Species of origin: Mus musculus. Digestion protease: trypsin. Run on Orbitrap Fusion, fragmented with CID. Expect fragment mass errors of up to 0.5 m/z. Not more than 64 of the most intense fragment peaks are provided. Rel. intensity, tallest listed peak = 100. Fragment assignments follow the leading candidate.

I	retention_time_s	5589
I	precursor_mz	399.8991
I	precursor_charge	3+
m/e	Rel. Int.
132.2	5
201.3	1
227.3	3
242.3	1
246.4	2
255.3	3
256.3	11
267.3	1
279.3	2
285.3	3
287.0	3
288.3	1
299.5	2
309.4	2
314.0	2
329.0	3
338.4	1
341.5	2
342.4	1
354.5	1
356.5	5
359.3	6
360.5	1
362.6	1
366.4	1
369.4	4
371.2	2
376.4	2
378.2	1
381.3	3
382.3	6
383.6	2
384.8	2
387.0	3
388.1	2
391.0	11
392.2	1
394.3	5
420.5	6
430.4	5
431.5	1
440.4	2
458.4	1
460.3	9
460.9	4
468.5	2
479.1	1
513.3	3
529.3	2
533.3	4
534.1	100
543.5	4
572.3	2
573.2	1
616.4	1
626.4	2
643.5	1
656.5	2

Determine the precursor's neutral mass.
1196.675 Da, obtained as 3 × (m/z − 1.00728).

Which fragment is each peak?
- y1, 132.2
- b4++, 387.0
- b5++, 460.3
- b6++, 534.1
- b3-NH3, 626.4

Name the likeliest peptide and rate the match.
RK(tmt)EEFFI
Certainty: 0.85

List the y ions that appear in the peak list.
y1.

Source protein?
Cell adhesion molecule 4 (Cadm4, Q8R464), residues 382 to 388.

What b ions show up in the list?
b4, b5 and b6.